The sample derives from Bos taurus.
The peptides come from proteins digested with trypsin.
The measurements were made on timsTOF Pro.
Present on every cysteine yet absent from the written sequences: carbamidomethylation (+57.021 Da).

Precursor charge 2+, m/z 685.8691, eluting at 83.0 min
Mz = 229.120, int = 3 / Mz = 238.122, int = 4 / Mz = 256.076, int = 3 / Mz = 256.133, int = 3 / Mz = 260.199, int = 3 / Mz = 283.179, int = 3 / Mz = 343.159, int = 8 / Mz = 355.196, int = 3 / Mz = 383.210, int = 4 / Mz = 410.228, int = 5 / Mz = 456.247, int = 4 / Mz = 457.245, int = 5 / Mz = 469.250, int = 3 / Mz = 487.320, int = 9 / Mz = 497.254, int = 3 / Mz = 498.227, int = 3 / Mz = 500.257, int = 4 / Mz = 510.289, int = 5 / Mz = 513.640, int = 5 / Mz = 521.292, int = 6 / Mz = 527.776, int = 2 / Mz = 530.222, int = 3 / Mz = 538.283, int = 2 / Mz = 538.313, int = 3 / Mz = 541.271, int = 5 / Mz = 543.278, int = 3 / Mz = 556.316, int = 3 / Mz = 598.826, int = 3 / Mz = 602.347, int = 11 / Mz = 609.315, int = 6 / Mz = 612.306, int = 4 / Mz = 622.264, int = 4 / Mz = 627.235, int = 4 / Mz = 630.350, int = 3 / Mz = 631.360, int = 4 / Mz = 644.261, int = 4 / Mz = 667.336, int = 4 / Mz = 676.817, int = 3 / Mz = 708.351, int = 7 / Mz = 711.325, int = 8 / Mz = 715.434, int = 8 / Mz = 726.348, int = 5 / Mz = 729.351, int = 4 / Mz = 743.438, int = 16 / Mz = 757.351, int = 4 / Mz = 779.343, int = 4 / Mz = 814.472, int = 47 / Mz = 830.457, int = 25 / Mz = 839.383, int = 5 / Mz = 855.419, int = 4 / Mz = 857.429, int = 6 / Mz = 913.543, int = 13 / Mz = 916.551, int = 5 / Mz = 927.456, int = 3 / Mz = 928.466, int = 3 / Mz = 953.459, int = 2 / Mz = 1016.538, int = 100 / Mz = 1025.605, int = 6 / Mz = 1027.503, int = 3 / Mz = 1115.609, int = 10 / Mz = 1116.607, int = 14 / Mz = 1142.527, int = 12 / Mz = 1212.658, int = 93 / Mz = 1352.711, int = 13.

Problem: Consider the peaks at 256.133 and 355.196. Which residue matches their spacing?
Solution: The distance between the peaks is 99.063, which fits the residue mass of valine (V), 99.068.

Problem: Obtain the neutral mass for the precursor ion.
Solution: Neutral mass: 1369.724 Da; formula: (m/z − 1.00728) × 2.

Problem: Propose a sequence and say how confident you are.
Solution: GTPVWDLDNILK, 99%

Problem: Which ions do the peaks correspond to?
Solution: 229.120 (internal DL) | 238.122 (b3-H2O) | 256.133 (b3) | 260.199 (y2) | 343.159 (internal LDN) | 355.196 (b4) | 456.247 (internal LDNI) | 487.320 (y4) | 500.257 (y8-NH3++) | 530.222 (internal WDLD) | 541.271 (b5) | 602.347 (y5) | 715.434 (y6) | 726.348 (internal PVWDLD) | 830.457 (y7) | 1016.538 (y8) | 1115.609 (y9) | 1116.607 (y9 iso1) | 1212.658 (y10)
Apparently also in the isolation window: LLDTAFDLDAFK, 2+, precursor 684.85. Ions: 708.351 (y6) | 855.419 (y7) | 1027.503 (y9) | 1142.527 (y10)